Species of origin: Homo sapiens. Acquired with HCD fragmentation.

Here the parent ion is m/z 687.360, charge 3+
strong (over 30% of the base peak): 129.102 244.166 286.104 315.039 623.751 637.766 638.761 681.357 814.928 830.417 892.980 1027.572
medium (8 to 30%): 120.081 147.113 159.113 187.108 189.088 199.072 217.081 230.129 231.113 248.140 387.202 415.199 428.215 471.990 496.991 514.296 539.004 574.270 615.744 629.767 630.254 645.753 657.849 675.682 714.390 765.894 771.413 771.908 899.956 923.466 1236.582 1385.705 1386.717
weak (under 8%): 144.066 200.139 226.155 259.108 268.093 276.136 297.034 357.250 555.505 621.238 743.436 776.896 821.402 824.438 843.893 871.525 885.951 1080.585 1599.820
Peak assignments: {"y1 +K": 147.113, "y2 +P": 244.166, "y3 +L": 357.250, "y6 +KEE": 743.436, "y7 +K": 871.525, "y11^2+": 657.849, "y12^2+ +L": 714.390, "y13^2+ +N": 771.413, "y14^2+ +S": 814.928, "y16^2+ +GV": 892.980, "b2 +QF": 276.136, "y1-18": 129.102, "y2-18": 226.155, "b2-17": 259.108, "b4-17": 415.199, "b16-18^2+": 899.956, "a2": 248.140, "precursor-18^3+": 681.357, "internal LGQE": 428.215, "immonium F": 120.081}
Suggested sequence: QFGVSNLGQEEKKEELPK
Assignment confidence: 99%
Next best: none close
PTMs: none; Calculated mass: 2059.0586 Da; Share of listed intensity explained: 39%; Organism: Homo sapiens; Neutral mass: 2059.058 Da; Order taken from the database: Q1-F2, G3-V4, G8-E11, K13-E15